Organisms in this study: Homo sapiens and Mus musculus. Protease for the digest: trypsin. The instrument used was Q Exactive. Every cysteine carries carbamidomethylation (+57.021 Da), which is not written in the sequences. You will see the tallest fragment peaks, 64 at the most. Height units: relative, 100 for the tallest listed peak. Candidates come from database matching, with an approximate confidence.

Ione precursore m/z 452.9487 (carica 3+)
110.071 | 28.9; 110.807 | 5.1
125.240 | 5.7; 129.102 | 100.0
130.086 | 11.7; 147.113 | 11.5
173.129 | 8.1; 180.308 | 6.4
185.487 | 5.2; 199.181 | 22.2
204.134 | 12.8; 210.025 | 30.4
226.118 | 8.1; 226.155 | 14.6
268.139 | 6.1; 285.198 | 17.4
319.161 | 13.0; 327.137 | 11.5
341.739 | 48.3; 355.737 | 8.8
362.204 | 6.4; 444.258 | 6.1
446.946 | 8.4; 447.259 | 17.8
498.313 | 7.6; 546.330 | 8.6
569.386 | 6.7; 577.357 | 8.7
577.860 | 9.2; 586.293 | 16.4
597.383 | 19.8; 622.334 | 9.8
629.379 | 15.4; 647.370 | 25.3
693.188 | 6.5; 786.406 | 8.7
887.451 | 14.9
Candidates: {"VGRKGVITVKDGK": "99%"}
Elemental formula: C59H109N19O17
Calculated monoisotopic mass: 1355.8249 Da
Matched intensity: 50%
Bond coverage: 9 of 12
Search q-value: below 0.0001
Measured neutral mass: 1355.824 Da
Fragment annotation:
110.071 | 28.9 (?); 110.807 | 5.1 (?)
125.240 | 5.7 (?); 129.102 | 100.0 (a2)
130.086 | 11.7 (y1-NH3); 147.113 | 11.5 (y1)
173.129 | 8.1 (?); 180.308 | 6.4 (?)
185.487 | 5.2 (?); 199.181 | 22.2 (?)
204.134 | 12.8 (y2); 210.025 | 30.4 (?)
226.118 | 8.1 (?); 226.155 | 14.6 (?)
268.139 | 6.1 (?); 285.198 | 17.4 (?)
319.161 | 13.0 (y3); 327.137 | 11.5 (?)
341.739 | 48.3 (?); 355.737 | 8.8 (b7^2+)
362.204 | 6.4 (?); 444.258 | 6.1 (?)
446.946 | 8.4 (precursor-H2O^3+); 447.259 | 17.8 (y4)
498.313 | 7.6 (b5); 546.330 | 8.6 (y5)
569.386 | 6.7 (a6); 577.357 | 8.7 (b11^2+)
577.860 | 9.2 (b11^2+ 13C); 586.293 | 16.4 (?)
597.383 | 19.8 (b6); 622.334 | 9.8 (?)
629.379 | 15.4 (y12^2+); 647.370 | 25.3 (y6)
693.188 | 6.5 (?); 786.406 | 8.7 (?)
887.451 | 14.9 (?)